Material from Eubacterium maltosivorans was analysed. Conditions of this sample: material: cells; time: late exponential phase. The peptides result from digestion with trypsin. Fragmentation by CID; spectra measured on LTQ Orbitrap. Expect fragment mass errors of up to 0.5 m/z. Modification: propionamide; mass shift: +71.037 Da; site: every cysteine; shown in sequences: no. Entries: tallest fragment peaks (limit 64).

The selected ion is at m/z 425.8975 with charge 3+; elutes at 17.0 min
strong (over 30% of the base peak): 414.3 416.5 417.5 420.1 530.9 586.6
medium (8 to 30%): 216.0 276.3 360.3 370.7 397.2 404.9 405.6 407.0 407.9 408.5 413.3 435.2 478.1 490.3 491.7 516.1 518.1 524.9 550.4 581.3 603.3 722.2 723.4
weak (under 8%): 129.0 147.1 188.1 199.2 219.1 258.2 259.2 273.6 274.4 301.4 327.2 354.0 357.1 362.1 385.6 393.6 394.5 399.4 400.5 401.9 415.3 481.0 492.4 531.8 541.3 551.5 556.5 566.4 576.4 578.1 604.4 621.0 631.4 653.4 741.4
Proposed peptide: NTAKTELLEEK
Certainty: very strong, 99%
PTMs: none; Calculated monoisotopic mass: 1274.6718 Da; Mass error: -0.9 ppm; Taxon: Eubacterium maltosivorans; Precursor neutral mass: 1274.671 Da
Interpreted peaks: 147.1 = y1+, 276.3 = y2+, 404.9 = y3+, 518.1 = y4+, 530.9 = y9++, 581.3 = y10++, 216.0 = b2+, 516.1 = b5+, 397.2 = b4-H2O+, 370.7 = b7-H2O++, 491.7 = b9-H2O++, 420.1 = p-H2O+++